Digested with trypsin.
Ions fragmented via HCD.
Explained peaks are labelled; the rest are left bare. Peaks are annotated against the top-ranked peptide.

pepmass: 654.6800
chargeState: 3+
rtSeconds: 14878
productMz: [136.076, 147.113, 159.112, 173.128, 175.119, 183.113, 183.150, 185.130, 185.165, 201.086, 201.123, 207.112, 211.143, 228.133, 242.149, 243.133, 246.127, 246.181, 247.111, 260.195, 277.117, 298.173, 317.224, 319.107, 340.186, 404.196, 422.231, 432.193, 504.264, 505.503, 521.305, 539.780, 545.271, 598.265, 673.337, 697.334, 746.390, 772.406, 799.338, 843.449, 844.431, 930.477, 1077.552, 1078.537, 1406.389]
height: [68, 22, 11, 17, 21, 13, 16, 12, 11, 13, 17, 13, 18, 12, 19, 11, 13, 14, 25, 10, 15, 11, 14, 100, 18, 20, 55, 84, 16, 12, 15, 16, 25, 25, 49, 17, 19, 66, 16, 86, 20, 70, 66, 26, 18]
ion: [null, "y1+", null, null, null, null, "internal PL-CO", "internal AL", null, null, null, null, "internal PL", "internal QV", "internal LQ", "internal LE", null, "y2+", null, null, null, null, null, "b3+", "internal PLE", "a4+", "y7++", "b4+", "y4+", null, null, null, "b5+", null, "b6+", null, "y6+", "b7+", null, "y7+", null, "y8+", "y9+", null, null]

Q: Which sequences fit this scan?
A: C(+57.02)SALLQVIFSPLEEEVK
Certainty: firm, 99%

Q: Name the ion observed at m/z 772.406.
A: At m/z 772.406: b7+, corresponding to the first 7 residues (CSALLQV), charge 1+.

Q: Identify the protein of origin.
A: Guanylate-binding protein 1 (GBP1, P32455), residues 407 to 423 (other genes whose proteins hold it: 1).

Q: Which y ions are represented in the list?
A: y1, y2, y4, y6, y7, y8 and y9.

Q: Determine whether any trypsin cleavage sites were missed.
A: No site was missed.